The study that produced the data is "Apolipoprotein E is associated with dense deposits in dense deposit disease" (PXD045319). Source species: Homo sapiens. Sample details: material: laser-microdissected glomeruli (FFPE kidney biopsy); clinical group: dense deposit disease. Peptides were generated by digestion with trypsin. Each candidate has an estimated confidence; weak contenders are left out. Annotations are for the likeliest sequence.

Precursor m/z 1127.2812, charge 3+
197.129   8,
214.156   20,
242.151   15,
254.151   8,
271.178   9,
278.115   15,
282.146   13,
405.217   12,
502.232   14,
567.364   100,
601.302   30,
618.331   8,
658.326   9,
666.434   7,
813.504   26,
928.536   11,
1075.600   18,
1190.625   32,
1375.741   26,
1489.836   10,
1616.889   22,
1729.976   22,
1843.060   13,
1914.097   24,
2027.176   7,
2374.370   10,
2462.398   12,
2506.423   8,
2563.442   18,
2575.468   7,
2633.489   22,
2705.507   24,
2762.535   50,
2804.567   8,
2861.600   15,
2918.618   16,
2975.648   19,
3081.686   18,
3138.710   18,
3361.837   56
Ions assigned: y5 = 567.364, y6 = 666.434, y7 = 813.504, y8 = 928.536, y9 = 1075.600, y10 = 1190.625, y11 = 1375.741, y13 = 1616.889, y14 = 1729.976, y15 = 1843.060, y16 = 1914.097, y17 = 2027.176, y20 = 2374.370, y23 = 2633.489, y24 = 2762.535, y25 = 2861.600, y26 = 2975.648, y27 = 3138.710, b2 = 242.151, b3 = 405.217, b5 = 618.331, b4-NH3 = 502.232, b5-NH3 = 601.302, a2 = 214.156, internal VP = 197.129, internal YN = 278.115
Hits:
1) QLYNVEATSYALLALLQLK[+57.0215]DFDFVPPVVR [probable, 90%]
Formula: C159H247N37O44
Calculated mass: 3378.8228 Da
Precursor mass error: -0.3 ppm
Matched intensity: 72%
Bonds covered: 18 of 28
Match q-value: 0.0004
Precursor neutral mass: 3378.822 Da
Order not fixed by the main ion series: Q1-L2, A7-S9, Y10-L12, Q17-L18, P25-R29